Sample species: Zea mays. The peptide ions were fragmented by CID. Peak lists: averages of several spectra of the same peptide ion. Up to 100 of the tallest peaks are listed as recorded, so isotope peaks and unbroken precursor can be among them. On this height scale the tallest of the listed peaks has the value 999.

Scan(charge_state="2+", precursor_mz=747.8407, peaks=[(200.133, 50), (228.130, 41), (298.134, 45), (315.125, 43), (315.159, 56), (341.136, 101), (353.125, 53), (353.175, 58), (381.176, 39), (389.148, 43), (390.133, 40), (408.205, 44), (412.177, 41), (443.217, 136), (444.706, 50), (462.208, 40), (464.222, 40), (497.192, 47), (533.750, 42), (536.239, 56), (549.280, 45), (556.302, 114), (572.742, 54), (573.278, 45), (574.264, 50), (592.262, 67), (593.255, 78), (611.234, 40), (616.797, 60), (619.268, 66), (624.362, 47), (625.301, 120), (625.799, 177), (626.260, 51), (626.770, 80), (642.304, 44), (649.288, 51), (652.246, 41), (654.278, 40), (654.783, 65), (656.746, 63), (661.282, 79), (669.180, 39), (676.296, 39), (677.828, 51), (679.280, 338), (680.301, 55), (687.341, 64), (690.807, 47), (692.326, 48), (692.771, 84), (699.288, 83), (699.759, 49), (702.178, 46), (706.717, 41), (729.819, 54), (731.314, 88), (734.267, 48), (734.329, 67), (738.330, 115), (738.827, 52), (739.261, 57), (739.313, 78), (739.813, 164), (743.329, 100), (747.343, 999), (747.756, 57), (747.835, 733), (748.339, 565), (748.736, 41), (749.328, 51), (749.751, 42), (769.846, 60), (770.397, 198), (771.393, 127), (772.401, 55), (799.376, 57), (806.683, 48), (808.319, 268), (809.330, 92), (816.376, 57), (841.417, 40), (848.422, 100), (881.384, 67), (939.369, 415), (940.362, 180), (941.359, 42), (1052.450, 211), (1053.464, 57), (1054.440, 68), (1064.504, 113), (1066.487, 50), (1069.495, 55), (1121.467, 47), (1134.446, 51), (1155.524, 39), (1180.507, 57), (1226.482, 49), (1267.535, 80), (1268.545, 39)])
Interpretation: LNSQLMESEGSN[Deamidated]GK (99%)
Formula: C59H99N17O26S; Calculated monoisotopic mass: 1493.6668 Da; Explained intensity: 40%; Cleavages seen: 7 of 13; Order not fixed by the main ion series: L1-N2, E9-K14
Fragment annotation: 592.262 is y(6)+; 679.280 is y(7)+; 808.319 is y(8)+; 939.369 is y(9)+; 1052.450 is y(10)+; 1180.507 is y(11)+; 1267.535 is y(12)+; 228.130 is b(2)+; 315.159 is b(3)+; 443.217 is b(4)+; 556.302 is b(5)+; 687.341 is b(6)+; 816.376 is b(7)+; 661.282 is y(7)-H2O+; 298.134 is b(3)-NH3+; 200.133 is a(2)+; 739.313 is prec-NH3++; 747.835 is prec++; 748.339 is prec++ iso1; 809.330 is y(8)+ iso1; 940.362 is y(9)+ iso1; 941.359 is y(9)+ iso2; 1053.464 is y(10)+ iso1; 1268.545 is y(12)+ iso1